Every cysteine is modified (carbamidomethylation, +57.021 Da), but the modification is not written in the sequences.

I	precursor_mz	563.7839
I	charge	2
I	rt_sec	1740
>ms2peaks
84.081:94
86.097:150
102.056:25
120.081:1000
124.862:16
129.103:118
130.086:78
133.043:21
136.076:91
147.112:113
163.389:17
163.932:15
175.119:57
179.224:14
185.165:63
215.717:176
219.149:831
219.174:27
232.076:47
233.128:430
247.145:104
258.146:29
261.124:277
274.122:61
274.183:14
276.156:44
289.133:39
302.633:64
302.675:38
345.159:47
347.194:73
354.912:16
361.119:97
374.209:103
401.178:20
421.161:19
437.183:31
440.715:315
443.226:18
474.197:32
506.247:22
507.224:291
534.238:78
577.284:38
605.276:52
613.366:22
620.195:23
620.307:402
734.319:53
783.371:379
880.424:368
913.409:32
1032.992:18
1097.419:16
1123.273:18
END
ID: FVPYLCAEK 99%
PTMs: only the fixed ones
Molecular formula: C53H79N11O14S
Monoisotopic mass: 1125.5529 Da
Precursor error: +0.3 ppm
Share of listed intensity explained: 87%
Bonds covered: 7 of 8
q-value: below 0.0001
Observed mass: 1125.553 Da
Residues whose order the peaks leave open: F1-V2
Explained peaks: imm K-NH3 (84.081) | imm L/I (86.097) | imm E (102.056) | imm F (120.081) | y1-H2O (129.103) | y1-NH3 (130.086) | imm C(cam) (133.043) | imm Y (136.076) | y1 (147.112) | a2 (219.149) | internal CA (232.076) | internal PY-CO (233.128) | b2 (247.145) | y2-H2O (258.146) | internal PY (261.124) | internal LC (274.122) | y2 (276.156) | internal LCA (345.159) | y3 (347.194) | internal CAE (361.119) | internal PYL (374.209) | internal YLC (437.183) | y7++ (440.715) | y4 (507.224) | internal PYLC (534.238) | internal PYLCA (605.276) | y5 (620.307) | internal PYLCAE (734.319) | y6 (783.371) | y7 (880.424)

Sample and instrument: The sample was sourced from Echinococcus multilocularis. Recorded for this sample: material: metacestode vesicle tissue; method: nanoLC C18, Q Exactive, data-dependent label-free. Cleaved with trypsin. The technique used to fragment the peptides was HCD.